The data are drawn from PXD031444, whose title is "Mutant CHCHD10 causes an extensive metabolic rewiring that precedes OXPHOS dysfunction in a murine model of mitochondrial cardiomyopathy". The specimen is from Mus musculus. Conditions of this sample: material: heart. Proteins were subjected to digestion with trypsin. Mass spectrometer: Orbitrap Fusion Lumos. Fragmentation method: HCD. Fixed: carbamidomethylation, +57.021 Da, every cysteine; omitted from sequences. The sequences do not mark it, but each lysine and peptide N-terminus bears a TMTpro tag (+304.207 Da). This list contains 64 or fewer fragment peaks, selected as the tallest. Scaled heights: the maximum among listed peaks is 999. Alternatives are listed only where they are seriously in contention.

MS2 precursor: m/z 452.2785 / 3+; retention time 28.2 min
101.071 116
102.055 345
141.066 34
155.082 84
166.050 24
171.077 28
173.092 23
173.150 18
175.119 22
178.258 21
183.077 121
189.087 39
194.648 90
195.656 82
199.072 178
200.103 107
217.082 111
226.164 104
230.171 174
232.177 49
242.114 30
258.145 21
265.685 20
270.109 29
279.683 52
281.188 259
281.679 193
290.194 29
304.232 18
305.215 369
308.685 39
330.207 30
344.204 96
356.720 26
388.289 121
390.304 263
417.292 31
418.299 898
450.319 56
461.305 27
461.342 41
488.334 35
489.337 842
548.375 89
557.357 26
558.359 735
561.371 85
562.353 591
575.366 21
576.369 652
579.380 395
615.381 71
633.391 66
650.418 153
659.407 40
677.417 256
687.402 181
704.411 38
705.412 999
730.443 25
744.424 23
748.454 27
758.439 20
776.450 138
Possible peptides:
1. IASEAQK, 70%
2. LASEAQK, 25%
Mass alone cannot separate the I and L versions.
Matched peaks (top candidate):
101.071 116 Imm-Q
102.055 345 Imm-E
141.066 34 ?
155.082 84 ?
166.050 24 ?
171.077 28 ?
173.092 23 ?
173.150 18 ?
175.119 22 ?
178.258 21 ?
183.077 121 ?
189.087 39 internal-SE-CO
194.648 90 ?
195.656 82 ?
199.072 178 internal-SE-H2O
200.103 107 internal-AQ
217.082 111 internal-SE
226.164 104 y1 2+
230.171 174 ?
232.177 49 ?
242.114 30 ?
258.145 21 ?
265.685 20 ?
270.109 29 ?
279.683 52 ?
281.188 259 ?
281.679 193 y2-NH3 2+
290.194 29 y2 2+
304.232 18 ?
305.215 369 cleaved tag
308.685 39 ?
330.207 30 ?
344.204 96 ?
356.720 26 ?
388.289 121 ?
390.304 263 a1
417.292 31 ?
418.299 898 b1
450.319 56 ?
461.305 27 ?
461.342 41 a2
488.334 35 ?
489.337 842 b2
548.375 89 a3
557.357 26 ?
558.359 735 b3-H2O
561.371 85 y2-H2O
562.353 591 y2-NH3
575.366 21 ?
576.369 652 b3
579.380 395 y2
615.381 71 ?
633.391 66 y3-NH3
650.418 153 y3
659.407 40 ?
677.417 256 a4
687.402 181 b4-H2O
704.411 38 ?
705.412 999 b4
730.443 25 ?
744.424 23 ?
748.454 27 a5
758.439 20 b5-H2O
776.450 138 b5